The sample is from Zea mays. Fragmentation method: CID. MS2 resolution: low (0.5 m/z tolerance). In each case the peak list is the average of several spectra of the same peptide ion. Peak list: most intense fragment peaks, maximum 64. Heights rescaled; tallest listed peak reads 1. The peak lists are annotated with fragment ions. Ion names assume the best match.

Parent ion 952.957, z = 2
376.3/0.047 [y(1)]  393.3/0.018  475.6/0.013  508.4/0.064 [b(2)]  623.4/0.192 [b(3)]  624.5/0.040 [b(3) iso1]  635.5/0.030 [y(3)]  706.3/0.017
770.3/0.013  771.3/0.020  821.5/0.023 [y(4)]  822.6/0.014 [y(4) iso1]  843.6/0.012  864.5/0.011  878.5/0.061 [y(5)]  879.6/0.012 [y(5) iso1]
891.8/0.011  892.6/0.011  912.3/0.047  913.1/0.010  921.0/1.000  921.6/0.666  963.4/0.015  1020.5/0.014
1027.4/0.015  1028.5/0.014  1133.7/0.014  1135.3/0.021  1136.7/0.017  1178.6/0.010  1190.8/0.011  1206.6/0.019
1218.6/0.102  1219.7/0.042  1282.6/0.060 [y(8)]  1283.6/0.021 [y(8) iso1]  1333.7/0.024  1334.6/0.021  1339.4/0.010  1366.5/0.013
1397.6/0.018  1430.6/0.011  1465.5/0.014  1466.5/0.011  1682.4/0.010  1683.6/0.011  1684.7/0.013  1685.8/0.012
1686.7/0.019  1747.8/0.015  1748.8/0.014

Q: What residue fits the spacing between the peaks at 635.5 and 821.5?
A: The separation is 186.0, consistent with tryptophan (W) at residue mass 186.1.

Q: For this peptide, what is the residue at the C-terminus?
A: Lysine, symbol K.

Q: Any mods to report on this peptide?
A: Yep: a TMT 6/10/11-plex tag on the N-terminus, oxidation on M4, carbamidomethylation on C9 and a TMT 6/10/11-plex tag on K11.

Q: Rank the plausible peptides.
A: [+229.1629]-YDDM[+15.9949]WAGWC[+57.0215]VK[+229.1629] (0.99)